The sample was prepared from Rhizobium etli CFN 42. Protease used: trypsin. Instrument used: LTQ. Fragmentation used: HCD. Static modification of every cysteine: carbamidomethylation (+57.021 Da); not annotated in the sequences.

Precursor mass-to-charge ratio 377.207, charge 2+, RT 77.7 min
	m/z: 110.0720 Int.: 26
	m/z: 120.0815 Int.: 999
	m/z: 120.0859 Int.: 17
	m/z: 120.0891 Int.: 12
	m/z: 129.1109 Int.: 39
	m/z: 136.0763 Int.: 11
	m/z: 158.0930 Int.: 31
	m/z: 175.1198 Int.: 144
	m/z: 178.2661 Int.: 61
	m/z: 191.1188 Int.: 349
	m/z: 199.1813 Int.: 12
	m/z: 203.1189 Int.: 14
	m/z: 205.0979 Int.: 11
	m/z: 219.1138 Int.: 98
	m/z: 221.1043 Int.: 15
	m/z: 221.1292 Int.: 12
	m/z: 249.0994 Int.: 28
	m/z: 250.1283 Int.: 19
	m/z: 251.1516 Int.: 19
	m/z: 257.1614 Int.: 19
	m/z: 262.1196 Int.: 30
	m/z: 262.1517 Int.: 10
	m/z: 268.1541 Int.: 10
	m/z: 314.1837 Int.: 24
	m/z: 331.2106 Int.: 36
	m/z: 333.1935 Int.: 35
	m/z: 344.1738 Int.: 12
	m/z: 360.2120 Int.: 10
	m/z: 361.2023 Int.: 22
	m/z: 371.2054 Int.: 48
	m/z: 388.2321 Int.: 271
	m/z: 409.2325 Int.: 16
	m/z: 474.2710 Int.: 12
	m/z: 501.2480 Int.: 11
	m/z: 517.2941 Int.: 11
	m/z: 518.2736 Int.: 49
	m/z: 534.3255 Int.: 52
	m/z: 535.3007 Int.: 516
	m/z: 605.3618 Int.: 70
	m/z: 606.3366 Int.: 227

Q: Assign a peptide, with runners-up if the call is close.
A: {"FAFGGVR": "secure"}

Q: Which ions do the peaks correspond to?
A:
175.1198	y1
331.2106	y3
388.2321	y4
535.3007	y5
268.1541	y5++
606.3366	y6
219.1138	b2
158.0930	y1-NH3
257.1614	y2-NH3
314.1837	y3-NH3
371.2054	y4-NH3
518.2736	y5-NH3
191.1188	a2
205.0979	internal FG
262.1196	internal FGG
120.0815	F immonium

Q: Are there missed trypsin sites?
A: None.